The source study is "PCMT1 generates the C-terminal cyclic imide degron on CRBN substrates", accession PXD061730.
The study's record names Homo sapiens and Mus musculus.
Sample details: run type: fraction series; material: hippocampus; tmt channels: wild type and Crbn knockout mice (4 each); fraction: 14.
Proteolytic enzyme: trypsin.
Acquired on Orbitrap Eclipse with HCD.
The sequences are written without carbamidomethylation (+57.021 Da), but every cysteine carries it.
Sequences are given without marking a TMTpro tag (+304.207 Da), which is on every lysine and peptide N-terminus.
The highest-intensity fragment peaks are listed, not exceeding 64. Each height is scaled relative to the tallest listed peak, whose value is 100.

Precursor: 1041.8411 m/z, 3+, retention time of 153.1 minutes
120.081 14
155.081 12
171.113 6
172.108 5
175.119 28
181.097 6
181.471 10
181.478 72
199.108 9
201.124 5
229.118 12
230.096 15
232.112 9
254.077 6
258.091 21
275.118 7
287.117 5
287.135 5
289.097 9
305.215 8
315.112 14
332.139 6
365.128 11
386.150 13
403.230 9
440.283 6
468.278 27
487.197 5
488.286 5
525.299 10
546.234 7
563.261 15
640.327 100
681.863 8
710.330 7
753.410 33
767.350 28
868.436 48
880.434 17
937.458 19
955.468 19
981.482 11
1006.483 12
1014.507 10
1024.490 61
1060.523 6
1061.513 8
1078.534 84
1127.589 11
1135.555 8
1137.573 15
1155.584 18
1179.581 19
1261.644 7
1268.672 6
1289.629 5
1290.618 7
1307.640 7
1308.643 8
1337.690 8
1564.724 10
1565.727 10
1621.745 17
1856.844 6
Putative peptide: YGDLDSSLISFGPCQTPTLGFCVER (0.99)
Modified residues: only the fixed ones
Chemical formula: C131[13C]7H212N32[15N]2O44S2
Calculated monoisotopic mass: 3122.5014 Da
Mass error: +0.0 ppm
Intensity explained: 83%
Bond coverage: 20 of 24
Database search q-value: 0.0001
Neutral mass: 3122.501 Da
Interpreted peaks:
175.12  y1+
403.23  y3+
563.26  y4+
710.33  y5+
767.35  y6+
880.43  y7+
981.48  y8+
1078.53  y9+
1179.58  y10+
1307.64  y11+
1564.72  y13+
1621.75  y14+
468.28  b1+
525.30  b2+
640.33  b3+
753.41  b4+
868.44  b5+
955.47  b6+
1155.58  b8+
1268.67  b9+
287.14  y2-NH3+
546.23  y4-NH3+
1060.52  y9-H2O+
1061.51  y9-NH3+
1289.63  y11-H2O+
1290.62  y11-NH3+
937.46  b6-H2O+
1024.49  b7-H2O+
1137.57  b8-H2O+
1337.69  b10-H2O+
440.28  a1+
1127.59  a8+
155.08  internal GP
171.11  internal LG
181.10  internal TP-H2O
199.11  internal TP
201.12  internal SL
229.12  internal DL
230.10  internal PC-CO
258.09  internal PC
289.10  internal CQ
315.11  internal GPC
365.13  internal GFC
386.15  internal PCQ
487.20  internal PCQT
120.08  imm. F
305.22  tag ion
1308.64  y11+ M+1
1565.73  y13+ M+1